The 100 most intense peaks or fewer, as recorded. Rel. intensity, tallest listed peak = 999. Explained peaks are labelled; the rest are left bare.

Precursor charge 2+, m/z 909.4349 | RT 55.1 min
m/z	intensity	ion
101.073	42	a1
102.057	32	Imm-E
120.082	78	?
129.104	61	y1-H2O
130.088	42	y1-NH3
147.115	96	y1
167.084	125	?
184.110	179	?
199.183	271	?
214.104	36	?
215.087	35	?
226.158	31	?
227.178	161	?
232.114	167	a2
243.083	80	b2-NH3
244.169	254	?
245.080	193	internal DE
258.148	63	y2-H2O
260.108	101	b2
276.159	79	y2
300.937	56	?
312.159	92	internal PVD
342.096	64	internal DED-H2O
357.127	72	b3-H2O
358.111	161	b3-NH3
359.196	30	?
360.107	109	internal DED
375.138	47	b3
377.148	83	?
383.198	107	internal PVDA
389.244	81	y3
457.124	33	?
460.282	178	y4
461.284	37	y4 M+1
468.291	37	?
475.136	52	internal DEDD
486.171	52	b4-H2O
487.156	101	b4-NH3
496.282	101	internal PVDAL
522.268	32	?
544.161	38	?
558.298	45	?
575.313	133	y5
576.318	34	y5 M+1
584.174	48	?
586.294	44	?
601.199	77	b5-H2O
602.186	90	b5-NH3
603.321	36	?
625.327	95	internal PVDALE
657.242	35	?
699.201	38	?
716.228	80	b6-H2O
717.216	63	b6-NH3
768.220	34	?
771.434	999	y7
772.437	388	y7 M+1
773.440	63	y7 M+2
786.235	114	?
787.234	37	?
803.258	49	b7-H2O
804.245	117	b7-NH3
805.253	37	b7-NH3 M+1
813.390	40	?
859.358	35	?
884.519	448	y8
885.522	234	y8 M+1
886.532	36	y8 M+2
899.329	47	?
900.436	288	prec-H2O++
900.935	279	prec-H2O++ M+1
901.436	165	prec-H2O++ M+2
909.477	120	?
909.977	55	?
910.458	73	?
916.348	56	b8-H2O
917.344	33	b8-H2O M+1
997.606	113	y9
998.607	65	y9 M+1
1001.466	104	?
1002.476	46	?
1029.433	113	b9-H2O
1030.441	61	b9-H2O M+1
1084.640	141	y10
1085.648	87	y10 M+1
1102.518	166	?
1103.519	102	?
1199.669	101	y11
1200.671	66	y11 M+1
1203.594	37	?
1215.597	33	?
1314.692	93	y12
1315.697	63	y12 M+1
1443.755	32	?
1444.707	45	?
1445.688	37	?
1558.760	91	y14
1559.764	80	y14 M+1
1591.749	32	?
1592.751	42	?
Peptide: QMDEDDSILPVDALEK, 99%
Modifications: none
Calculated mass: 1816.8401 Da
Precursor mass error: +8.3 ppm
Matched intensity: 70%
Observed mass: 1816.855 Da
Probably mixed in: LIFDNLTTSYQYDPK, 2+, precursor 909.46. Ions: b2 227.178, y2 244.169, y3 359.196, b5 603.321, y6 813.390, y8 1001.466, y9 1102.518, y10 1215.597, y13 1591.749

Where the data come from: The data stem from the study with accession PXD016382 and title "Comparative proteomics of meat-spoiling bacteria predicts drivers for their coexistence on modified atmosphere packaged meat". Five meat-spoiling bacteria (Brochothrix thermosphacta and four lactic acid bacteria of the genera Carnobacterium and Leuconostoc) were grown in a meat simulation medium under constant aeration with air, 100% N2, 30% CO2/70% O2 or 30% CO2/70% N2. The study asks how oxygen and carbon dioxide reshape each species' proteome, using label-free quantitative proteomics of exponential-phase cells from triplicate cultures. Conditions of this sample: material: bacterial cells; medium: meat simulation medium; time: exponential growth phase. Proteolysis: trypsin. MS instrument: Q Exactive HF-X | fragmentation: HCD.